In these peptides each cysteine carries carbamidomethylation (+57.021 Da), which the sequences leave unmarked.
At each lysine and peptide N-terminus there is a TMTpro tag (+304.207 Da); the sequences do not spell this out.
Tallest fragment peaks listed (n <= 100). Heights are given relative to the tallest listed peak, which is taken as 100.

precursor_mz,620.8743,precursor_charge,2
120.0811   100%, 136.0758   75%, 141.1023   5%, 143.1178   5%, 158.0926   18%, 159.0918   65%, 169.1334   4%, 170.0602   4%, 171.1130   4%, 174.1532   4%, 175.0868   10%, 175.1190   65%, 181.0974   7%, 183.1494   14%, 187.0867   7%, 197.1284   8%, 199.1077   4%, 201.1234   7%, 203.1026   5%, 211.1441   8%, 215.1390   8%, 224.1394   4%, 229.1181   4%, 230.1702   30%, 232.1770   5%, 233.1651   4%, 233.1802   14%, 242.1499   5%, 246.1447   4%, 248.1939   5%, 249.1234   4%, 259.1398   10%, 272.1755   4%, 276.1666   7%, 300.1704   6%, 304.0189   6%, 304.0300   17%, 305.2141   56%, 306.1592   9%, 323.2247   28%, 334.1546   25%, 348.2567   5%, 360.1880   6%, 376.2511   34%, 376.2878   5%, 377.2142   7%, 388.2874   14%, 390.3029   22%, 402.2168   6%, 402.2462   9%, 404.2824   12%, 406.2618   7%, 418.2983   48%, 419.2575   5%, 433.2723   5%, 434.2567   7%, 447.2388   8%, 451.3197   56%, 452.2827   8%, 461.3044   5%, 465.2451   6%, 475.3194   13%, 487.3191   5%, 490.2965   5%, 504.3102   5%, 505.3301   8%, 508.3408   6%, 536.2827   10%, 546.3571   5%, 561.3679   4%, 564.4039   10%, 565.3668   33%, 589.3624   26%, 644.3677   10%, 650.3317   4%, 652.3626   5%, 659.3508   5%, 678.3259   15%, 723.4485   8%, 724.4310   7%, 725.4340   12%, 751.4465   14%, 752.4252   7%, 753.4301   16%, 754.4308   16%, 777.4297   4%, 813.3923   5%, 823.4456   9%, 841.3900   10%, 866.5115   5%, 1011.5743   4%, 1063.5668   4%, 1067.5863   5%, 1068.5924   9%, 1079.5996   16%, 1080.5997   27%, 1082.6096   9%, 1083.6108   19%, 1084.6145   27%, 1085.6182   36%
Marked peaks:
175.1190	y1+ +R
276.1666	y2+ +T
377.2142	y3+ +T
490.2965	y4+ +L
823.4456	y6+ +FW
418.2983	b1+ +I
565.3668	b2+ +F
751.4465	b3+ +W
158.0926	y1-NH3+
259.1398	y2-NH3+
360.1880	y3-NH3+
659.3508	y5-NH3+
390.3029	a1+
723.4485	a3+
447.2388	int(FWL)
120.0811	imm. F
159.0918	imm. W
305.2141	cleaved tag
Plausible peptides:
  IFWLTTR [99%]
Molecular formula: C54[13C]7H94N12[15N]2O13
Theoretical neutral mass: 1239.7300 Da
Error: +3.2 ppm
Protein: LLGL scribble cell polarity complex component 2 (Llgl2, A0A8I5Y153)
Position in protein: 337-343
Protein's organism: Rattus norvegicus
Order not shown by the fragments: none

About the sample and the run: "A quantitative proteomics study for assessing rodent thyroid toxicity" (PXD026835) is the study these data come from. Species of origin: Rattus norvegicus. The sample: strain: Wistar (RjHan:WI), male; material: liver; fraction: 1. Proteins were subjected to digestion with trypsin. The peptide ions were fragmented by HCD; the mass spectrometer was Q Exactive HF.